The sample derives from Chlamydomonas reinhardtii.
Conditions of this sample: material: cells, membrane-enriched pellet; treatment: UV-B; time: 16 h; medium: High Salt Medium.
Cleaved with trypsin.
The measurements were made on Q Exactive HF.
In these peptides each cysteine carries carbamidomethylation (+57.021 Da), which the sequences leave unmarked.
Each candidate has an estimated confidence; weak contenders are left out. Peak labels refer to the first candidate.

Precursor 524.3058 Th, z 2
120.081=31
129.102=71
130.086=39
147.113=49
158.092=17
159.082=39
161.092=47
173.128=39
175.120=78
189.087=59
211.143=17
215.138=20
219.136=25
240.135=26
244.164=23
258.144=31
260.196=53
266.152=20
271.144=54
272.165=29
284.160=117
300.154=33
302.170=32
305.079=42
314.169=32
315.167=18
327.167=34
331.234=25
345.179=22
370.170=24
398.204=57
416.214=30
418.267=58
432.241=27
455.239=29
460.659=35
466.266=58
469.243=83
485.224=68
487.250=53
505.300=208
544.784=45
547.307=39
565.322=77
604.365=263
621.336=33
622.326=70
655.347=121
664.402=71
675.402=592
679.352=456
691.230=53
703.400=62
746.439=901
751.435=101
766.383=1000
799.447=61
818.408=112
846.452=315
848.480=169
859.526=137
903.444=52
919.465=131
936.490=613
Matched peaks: 147.113 y1; 260.196 y2; 331.234 y3; 418.267 y4; 505.300 y5; 604.365 y6; 675.402 y7; 746.439 y8; 859.526 y9; 189.087 b2; 302.170 b3; 129.102 y1-H2O; 130.086 y1-NH3; 284.160 b3-H2O; 161.092 a2; 240.135 internal AVS-H2O; 258.144 internal AVS; 345.179 internal AVSS
Call: TSLAAVSSAIK
ID confidence: 0.99
Calculated mass: 1046.5972 Da
Bonds covered: 9 of 10
Protein: Flavodoxin-like domain-containing protein (CHLRE_16g691800v5, A0A2K3CSH6)
Residues: 392-402
Taxon: Chlamydomonas reinhardtii
Measured neutral mass: 1046.597 Da